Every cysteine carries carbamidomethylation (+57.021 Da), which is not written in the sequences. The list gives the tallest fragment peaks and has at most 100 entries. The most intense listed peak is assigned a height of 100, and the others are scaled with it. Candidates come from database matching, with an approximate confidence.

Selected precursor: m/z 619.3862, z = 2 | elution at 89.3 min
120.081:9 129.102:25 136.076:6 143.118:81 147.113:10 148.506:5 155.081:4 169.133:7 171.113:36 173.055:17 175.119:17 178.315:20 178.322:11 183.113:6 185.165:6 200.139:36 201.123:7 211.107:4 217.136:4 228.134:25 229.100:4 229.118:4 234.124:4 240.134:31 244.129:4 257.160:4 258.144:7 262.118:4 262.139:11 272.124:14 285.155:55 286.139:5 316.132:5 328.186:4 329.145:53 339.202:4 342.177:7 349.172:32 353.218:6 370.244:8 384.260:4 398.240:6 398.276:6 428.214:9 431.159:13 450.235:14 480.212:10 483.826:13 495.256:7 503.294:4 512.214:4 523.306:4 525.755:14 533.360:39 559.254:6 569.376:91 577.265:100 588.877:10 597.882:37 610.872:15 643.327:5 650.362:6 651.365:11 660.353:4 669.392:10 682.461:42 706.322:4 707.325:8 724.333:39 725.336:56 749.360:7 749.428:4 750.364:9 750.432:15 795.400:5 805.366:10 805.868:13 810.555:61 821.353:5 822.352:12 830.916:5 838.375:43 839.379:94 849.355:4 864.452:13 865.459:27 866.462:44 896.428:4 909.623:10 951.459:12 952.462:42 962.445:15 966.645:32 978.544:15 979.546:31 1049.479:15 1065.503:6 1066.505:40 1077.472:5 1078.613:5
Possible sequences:
- [+43.0058]-EVGVKIPVVVR, 0.90
Formula: C56H100N16O15; Observed mass: 1236.758 Da
Assigned peaks: 175.119: y1, 569.376: y5, 682.461: y6, 810.555: y7, 909.623: y8, 966.645: y9, 483.826: y9(2+), 533.360: y10(2+), 173.055: b1, 272.124: b2, 329.145: b3, 428.214: b4, 669.392: b6, 257.160: y2-17, 244.129: a2, 610.872: parent-17(2+), 384.260: internal VGVK, 398.276: internal GVKI

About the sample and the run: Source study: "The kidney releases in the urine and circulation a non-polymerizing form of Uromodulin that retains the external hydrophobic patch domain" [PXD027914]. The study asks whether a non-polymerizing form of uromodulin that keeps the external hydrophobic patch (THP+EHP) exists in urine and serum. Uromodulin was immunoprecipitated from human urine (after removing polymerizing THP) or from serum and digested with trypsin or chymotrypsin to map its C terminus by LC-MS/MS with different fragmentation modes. Sample conditions: organism: Homo sapiens; method: Orbitrap Fusion Lumos, trypsin digest, EThcD. Digestion was done with trypsin. The fragments were produced by HCD.